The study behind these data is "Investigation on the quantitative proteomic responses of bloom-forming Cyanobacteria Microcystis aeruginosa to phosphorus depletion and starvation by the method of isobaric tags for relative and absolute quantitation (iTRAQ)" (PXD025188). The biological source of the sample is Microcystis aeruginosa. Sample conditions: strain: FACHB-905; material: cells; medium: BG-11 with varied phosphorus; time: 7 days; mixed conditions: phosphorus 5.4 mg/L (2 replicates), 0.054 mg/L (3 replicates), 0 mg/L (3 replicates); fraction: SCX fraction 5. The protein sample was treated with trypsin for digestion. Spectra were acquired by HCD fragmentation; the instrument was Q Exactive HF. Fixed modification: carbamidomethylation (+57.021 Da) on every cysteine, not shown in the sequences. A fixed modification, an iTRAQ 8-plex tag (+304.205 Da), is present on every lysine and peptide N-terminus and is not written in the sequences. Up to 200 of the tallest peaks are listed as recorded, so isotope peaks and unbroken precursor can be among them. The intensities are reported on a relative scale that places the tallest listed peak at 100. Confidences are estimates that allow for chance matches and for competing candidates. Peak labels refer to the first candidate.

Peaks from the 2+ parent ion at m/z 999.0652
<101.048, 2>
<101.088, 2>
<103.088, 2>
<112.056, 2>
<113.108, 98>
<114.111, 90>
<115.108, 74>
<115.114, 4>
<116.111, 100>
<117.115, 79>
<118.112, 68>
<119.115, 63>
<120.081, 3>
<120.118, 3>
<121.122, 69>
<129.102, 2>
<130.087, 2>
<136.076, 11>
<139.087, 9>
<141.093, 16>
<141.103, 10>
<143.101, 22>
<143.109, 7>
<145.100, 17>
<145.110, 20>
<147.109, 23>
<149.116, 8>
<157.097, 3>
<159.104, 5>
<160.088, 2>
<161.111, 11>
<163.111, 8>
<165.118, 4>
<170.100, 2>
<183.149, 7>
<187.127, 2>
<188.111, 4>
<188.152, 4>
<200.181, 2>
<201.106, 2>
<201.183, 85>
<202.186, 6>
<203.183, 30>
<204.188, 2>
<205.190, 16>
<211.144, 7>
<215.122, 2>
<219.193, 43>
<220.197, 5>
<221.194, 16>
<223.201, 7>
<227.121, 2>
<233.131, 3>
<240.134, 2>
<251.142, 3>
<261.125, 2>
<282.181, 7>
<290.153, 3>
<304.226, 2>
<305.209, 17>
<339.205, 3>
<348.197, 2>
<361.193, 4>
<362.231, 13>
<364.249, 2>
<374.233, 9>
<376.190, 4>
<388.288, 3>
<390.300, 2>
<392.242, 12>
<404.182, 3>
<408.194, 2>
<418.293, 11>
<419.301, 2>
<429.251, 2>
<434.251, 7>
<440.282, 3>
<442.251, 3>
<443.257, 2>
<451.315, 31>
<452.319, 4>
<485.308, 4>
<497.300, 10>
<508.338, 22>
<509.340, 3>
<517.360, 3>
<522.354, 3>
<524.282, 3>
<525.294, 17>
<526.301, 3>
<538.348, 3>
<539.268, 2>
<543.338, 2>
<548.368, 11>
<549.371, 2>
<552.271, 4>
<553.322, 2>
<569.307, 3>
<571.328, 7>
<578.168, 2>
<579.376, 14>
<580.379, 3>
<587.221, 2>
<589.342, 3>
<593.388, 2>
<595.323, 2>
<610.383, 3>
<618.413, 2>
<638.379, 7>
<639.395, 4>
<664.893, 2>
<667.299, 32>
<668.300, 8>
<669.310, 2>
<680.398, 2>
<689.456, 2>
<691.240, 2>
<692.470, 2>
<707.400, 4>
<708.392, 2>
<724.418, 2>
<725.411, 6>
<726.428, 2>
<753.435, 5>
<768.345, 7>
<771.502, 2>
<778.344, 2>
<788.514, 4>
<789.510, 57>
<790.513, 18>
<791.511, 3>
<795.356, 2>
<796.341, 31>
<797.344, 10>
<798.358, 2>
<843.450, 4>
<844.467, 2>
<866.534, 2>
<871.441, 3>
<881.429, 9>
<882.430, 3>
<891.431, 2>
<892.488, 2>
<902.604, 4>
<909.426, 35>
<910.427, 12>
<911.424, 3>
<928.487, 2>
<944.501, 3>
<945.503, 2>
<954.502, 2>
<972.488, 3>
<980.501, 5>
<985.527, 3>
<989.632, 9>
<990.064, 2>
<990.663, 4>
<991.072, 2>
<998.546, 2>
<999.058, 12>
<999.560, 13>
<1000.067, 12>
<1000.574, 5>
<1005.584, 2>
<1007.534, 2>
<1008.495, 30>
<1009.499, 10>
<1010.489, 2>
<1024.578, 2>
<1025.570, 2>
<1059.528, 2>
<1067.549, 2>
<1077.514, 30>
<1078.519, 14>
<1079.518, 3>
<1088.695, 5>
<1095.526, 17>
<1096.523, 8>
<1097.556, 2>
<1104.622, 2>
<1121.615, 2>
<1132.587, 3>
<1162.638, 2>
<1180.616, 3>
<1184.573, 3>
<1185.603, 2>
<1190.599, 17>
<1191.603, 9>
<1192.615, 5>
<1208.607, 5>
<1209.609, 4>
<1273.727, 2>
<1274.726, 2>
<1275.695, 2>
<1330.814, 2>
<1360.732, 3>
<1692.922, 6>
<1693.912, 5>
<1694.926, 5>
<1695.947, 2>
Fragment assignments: 451.315 (y1), 508.338 (y2), 579.376 (y3), 789.510 (y5), 902.604 (y6), 989.632 (y7), 1088.695 (y8), 1330.814 (y10), 392.242 (b1), 552.271 (b2), 667.299 (b3), 796.341 (b4), 909.426 (b5), 1008.495 (b6), 1095.526 (b7), 1208.607 (b8), 1077.514 (b7-H2O), 1190.599 (b8-H2O), 364.249 (a1), 524.282 (a2), 768.345 (a4), 881.429 (a5), 980.501 (a6), 1180.616 (a8), 990.064 (parent-H2O 2+), 999.058 (parent 2+), 282.181 (internal PLA), 305.209 (whole tag), 113.108 (tag reporter), 114.111 (tag reporter), 115.108 (tag reporter), 115.114 (tag reporter), 116.111 (tag reporter), 117.115 (tag reporter), 118.112 (tag reporter), 119.115 (tag reporter), 120.118 (tag reporter), 121.122 (tag reporter), 452.319 (y1 13C), 509.340 (y2 13C), 580.379 (y3 13C), 668.300 (b3 13C), 790.513 (y5 13C), 791.511 (y5 13C2), 797.344 (b4 13C), 882.430 (a5 13C), 910.427 (b5 13C), 911.424 (b5 13C2), 999.560 (parent 2+ 13C), 1000.067 (parent 2+ 13C2), 1000.574 (parent 2+ 13C3), 1009.499 (b6 13C), 1078.519 (b7-H2O 13C), 1079.518 (b7-H2O 13C2), 1096.523 (b7 13C), 1191.603 (b8-H2O 13C), 1192.615 (b8-H2O 13C2), 1209.609 (b8 13C)
Plausible peptides:
1) SCDELVSIPLAGK, 0.99
Modifications: only the fixed ones | Chemical formula: C73[13C]14H149N21[15N]2O27S | Calculated monoisotopic mass: 1996.1124 Da | Intensity explained: 62% | Cleavages seen: 11 of 12 | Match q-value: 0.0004 | Taxon: Microcystis aeruginosa | Precursor neutral mass: 1996.116 Da | Order not shown by the fragments: P9-L10